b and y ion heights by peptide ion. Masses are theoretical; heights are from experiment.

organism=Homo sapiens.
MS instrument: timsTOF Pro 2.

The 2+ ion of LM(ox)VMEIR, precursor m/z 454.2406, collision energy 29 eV
m/z = 261.127 rel = 46.6 ann = b2 / m/z = 288.203 rel = 39.1 ann = y2 / m/z = 360.195 rel = 39.9 ann = b3 / m/z = 417.246 rel = 26.7 ann = y3 / m/z = 548.286 rel = 66.9 ann = y4 / m/z = 620.278 rel = 25.3 ann = b5
m/z = 647.354 rel = 100.0 ann = y5 / m/z = 794.390 rel = 86.8 ann = y6

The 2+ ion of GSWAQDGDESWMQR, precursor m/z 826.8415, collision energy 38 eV
m/z = 303.178 rel = 39.9 ann = y2 / m/z = 331.140 rel = 28.7 ann = b3 / m/z = 402.177 rel = 51.9 ann = b4 / m/z = 434.218 rel = 45.7 ann = y3 / m/z = 530.236 rel = 100.0 ann = b5 / m/z = 620.297 rel = 26.3 ann = y4
m/z = 645.263 rel = 22.2 ann = b6 / m/z = 707.329 rel = 26.3 ann = y5 / m/z = 817.311 rel = 56.6 ann = b8 / m/z = 836.372 rel = 55.3 ann = y6 / m/z = 946.354 rel = 42.7 ann = b9 / m/z = 951.399 rel = 29.0 ann = y7
m/z = 1008.420 rel = 46.8 ann = y8 / m/z = 1033.386 rel = 14.7 ann = b10 / m/z = 1123.447 rel = 36.2 ann = y9 / m/z = 1219.465 rel = 30.0 ann = b11 / m/z = 1251.506 rel = 50.1 ann = y10 / m/z = 1322.543 rel = 42.0 ann = y11

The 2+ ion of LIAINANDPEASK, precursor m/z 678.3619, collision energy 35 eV
m/z = 227.175 rel = 48.2 ann = b2 / m/z = 298.213 rel = 49.8 ann = b3 / m/z = 411.297 rel = 46.2 ann = b4 / m/z = 434.225 rel = 30.1 ann = y4 / m/z = 531.277 rel = 67.5 ann = y5 / m/z = 596.377 rel = 71.1 ann = b6
m/z = 646.304 rel = 44.6 ann = y6 / m/z = 710.420 rel = 55.0 ann = b7 / m/z = 760.347 rel = 38.5 ann = y7 / m/z = 825.446 rel = 30.1 ann = b8 / m/z = 831.384 rel = 51.4 ann = y8 / m/z = 945.427 rel = 77.9 ann = y9
m/z = 1058.511 rel = 72.3 ann = y10 / m/z = 1129.548 rel = 100.0 ann = y11 / m/z = 1242.632 rel = 16.5 ann = y12

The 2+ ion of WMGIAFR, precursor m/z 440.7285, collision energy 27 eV
m/z = 318.127 rel = 15.2 ann = b2 / m/z = 375.149 rel = 12.1 ann = b3 / m/z = 393.224 rel = 12.8 ann = y3 / m/z = 506.309 rel = 14.5 ann = y4 / m/z = 563.330 rel = 100.0 ann = y5 / m/z = 694.370 rel = 56.2 ann = y6
m/z = 706.338 rel = 9.2 ann = b6